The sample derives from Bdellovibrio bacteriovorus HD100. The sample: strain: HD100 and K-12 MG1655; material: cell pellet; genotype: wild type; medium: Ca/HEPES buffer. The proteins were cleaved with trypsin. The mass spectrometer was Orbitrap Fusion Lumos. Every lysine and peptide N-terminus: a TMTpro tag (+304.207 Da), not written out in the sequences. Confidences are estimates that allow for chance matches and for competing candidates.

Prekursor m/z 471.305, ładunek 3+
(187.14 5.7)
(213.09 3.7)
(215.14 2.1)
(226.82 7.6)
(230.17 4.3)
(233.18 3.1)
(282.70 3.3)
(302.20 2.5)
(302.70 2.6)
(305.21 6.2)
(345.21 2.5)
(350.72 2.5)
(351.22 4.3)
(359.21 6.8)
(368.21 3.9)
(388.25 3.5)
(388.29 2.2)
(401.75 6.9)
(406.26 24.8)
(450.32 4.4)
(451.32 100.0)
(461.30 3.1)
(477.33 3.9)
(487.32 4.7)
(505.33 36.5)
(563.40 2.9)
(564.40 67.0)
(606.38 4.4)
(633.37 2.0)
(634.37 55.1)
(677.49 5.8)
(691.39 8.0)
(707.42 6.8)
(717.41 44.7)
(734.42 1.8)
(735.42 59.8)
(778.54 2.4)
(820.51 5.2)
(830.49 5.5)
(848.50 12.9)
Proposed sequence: TVETLLK
Confidence in the match: almost certain, 98%
Other candidates: none in contention
Bonds covered: 6 of 6; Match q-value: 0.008; Observed mass: 1410.893 Da; Order not shown by the fragments: none
Ion assignments:
(187.14 5.7) = internal-TL-28
(213.09 3.7) = unknown
(215.14 2.1) = internal-TL
(226.82 7.6) = unknown
(230.17 4.3) = unknown
(233.18 3.1) = unknown
(282.70 3.3) = y2(2+)
(302.20 2.5) = unknown
(302.70 2.6) = unknown
(305.21 6.2) = whole tag
(345.21 2.5) = unknown
(350.72 2.5) = unknown
(351.22 4.3) = unknown
(359.21 6.8) = unknown
(368.21 3.9) = unknown
(388.25 3.5) = unknown
(388.29 2.2) = unknown
(401.75 6.9) = unknown
(406.26 24.8) = b1
(450.32 4.4) = unknown
(451.32 100.0) = y1
(461.30 3.1) = unknown
(477.33 3.9) = a2
(487.32 4.7) = b2-18
(505.33 36.5) = b2
(563.40 2.9) = unknown
(564.40 67.0) = y2
(606.38 4.4) = a3
(633.37 2.0) = unknown
(634.37 55.1) = b3
(677.49 5.8) = y3
(691.39 8.0) = unknown
(707.42 6.8) = a4
(717.41 44.7) = b4-18
(734.42 1.8) = unknown
(735.42 59.8) = b4
(778.54 2.4) = y4
(820.51 5.2) = a5
(830.49 5.5) = b5-18
(848.50 12.9) = b5